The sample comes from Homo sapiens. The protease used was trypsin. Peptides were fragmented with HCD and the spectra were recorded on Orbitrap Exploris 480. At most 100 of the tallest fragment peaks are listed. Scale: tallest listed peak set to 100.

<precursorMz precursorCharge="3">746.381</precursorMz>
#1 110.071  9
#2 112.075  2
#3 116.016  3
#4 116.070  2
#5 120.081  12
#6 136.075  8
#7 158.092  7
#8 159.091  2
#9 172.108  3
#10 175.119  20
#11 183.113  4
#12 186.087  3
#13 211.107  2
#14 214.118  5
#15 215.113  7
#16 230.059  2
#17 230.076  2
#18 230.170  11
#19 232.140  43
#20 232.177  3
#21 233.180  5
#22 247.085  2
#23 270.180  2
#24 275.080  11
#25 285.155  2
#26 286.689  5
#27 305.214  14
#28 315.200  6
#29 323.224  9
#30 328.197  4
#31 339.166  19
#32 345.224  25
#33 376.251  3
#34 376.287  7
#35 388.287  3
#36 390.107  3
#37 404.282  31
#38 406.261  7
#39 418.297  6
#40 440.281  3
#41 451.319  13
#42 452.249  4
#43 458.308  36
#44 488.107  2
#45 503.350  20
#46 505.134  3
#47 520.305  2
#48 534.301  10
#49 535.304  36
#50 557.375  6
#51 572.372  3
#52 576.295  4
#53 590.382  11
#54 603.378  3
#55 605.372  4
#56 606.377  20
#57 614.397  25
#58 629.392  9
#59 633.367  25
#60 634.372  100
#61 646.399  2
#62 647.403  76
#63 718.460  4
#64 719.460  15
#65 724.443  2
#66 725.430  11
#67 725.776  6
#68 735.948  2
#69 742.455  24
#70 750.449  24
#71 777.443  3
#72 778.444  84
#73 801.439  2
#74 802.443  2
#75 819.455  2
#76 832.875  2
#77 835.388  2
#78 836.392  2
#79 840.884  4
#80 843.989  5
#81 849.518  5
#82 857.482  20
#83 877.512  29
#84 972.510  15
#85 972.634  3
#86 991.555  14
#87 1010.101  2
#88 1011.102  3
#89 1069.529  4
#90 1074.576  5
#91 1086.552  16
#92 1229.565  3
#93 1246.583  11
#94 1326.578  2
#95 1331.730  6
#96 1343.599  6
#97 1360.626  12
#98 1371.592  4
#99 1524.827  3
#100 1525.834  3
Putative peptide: (tmtpro)-VVSGMVNC(cam)NDDQGVLLGR (almost certain, 99%)
Calculated mass: 2236.1265 Da
Matched intensity: 60%
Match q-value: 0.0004
Source protein: Protein-glutamine gamma-glutamyltransferase 2 (TGM2, P21980)
Position in protein: 223-240
Organism: Homo sapiens
Residues the ladder does not order: none
Peak annotations: {"175.119": "y1 +R", "232.140": "y2 +G", "345.224": "y3 +L", "458.308": "y4 +L", "557.375": "y5 +V", "614.397": "y6 +G", "742.455": "y7 +Q", "857.482": "y8 +D", "972.510": "y9 +D", "1086.552": "y10 +N", "1246.583": "y11 +C(cam)", "1360.626": "y12 +N", "404.282": "b1 +(tmtpro)-V", "503.350": "b2 +V", "590.382": "b3 +S", "647.403": "b4 +G", "778.444": "b5 +M", "877.512": "b6 +V", "991.555": "b7 +N", "158.092": "y1-NH3", "215.113": "y2-NH3", "328.197": "y3-NH3", "725.430": "y7-NH3", "1069.529": "y10-NH3", "1229.565": "y11-NH3", "1343.599": "y12-NH3", "572.372": "b3-H2O", "629.392": "b4-H2O", "376.287": "a1", "750.449": "a5", "849.518": "a6", "186.087": "QG internal", "214.118": "VN internal", "230.076": "ND internal", "247.085": "NC(cam)-CO internal", "270.180": "GVL internal", "275.080": "NC(cam) internal", "285.155": "QGV internal", "390.107": "C(cam)ND internal", "505.134": "C(cam)NDD internal", "305.214": "intact tag"}